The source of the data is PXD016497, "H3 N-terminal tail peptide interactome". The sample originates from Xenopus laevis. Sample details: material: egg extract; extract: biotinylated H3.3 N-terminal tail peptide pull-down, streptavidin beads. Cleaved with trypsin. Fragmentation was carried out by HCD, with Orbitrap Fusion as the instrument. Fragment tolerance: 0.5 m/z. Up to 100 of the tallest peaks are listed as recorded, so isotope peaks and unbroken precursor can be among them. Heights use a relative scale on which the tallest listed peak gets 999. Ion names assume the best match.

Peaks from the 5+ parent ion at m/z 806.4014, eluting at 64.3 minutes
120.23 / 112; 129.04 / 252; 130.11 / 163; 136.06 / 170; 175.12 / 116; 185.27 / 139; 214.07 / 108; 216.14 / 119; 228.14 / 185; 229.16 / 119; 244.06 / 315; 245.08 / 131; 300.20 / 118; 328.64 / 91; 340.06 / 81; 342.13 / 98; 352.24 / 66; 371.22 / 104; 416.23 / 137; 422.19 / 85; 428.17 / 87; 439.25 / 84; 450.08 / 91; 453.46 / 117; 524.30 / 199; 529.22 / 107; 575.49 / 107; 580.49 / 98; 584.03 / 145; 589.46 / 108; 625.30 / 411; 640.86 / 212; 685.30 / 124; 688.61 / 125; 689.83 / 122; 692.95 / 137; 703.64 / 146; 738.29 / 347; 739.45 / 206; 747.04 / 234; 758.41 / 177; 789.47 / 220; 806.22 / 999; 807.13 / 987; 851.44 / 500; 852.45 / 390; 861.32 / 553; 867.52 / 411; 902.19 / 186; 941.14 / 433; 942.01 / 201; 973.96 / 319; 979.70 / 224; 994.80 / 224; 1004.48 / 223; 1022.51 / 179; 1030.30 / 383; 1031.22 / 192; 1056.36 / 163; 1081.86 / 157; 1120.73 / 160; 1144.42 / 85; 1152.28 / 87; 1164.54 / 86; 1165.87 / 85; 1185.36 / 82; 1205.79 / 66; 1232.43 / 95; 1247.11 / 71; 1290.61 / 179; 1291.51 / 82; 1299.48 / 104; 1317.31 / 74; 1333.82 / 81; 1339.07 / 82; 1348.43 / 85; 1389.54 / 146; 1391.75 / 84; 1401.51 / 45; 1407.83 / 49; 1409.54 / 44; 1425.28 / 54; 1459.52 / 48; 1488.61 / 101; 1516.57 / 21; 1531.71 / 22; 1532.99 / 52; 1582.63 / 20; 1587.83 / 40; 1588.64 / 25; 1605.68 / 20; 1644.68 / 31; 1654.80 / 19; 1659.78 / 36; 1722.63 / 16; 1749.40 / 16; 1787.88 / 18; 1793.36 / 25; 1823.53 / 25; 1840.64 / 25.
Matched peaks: 175.12: y1+, 524.30: y4+, 625.30: y5+, 738.29: y6+, 851.44: y7+, 1120.73: y28+++, 129.04: b2+, 228.14: b3+, 428.17: b5+, 1164.54: b11+, 747.04: b14++, 1605.68: b15+, 867.52: b16++, 941.14: b17++, 1290.61: b23++, 979.70: b26+++, 1532.99: b27++, 1022.51: b27+++, 1587.83: b15-H2O+, 136.06: Y immonium, 739.45: y6+ isotope, 1588.64: b15-H2O+ isotope
Peptide: GAVISQIRSDHDVNIQFPDKNDENQDQIIITGYER [99%]
PTMs: none | Chemical formula: C172H271N51O61 | Precursor mass error: +0.9 ppm | Intensity explained: 29% | Precursor neutral mass: 4026.971 Da | Residues the ladder does not order: G1-A2, I4-S5, Q6-I7, R8-H11, D12-N14, P18-E23, N24-D26, G32-E34